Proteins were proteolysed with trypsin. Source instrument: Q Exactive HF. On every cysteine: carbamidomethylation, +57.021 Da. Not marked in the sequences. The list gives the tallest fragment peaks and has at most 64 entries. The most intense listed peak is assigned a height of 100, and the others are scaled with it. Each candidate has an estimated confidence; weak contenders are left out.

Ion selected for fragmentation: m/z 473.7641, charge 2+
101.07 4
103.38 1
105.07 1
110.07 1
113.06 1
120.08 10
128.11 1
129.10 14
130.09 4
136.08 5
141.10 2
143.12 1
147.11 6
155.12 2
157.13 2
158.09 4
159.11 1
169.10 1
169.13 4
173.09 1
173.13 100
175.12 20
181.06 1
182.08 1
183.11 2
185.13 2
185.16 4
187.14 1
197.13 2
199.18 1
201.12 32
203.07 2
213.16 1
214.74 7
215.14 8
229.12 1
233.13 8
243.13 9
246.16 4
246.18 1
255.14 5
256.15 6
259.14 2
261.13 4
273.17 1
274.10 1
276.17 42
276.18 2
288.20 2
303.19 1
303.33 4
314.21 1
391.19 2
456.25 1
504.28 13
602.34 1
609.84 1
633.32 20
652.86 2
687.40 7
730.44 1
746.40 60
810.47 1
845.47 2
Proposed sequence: TVLEIDTR, probability 0.99
PTMs: none
Cleavages seen: 7 of 7
Precursor neutral mass: 945.514 Da
Labelled peaks: 158.09 is y1-NH3, 173.13 is a2, 175.12 is y1, 183.11 is b2-H2O, 185.16 is int(VL-CO), 201.12 is b2, 213.16 is int(VL), 215.14 is int(LE-CO), 229.12 is int(ID), 243.13 is int(LE), 259.14 is y2-NH3, 276.17 is y2, 314.21 is b3, 391.19 is y3, 504.28 is y4, 633.32 is y5, 746.40 is y6, 845.47 is y7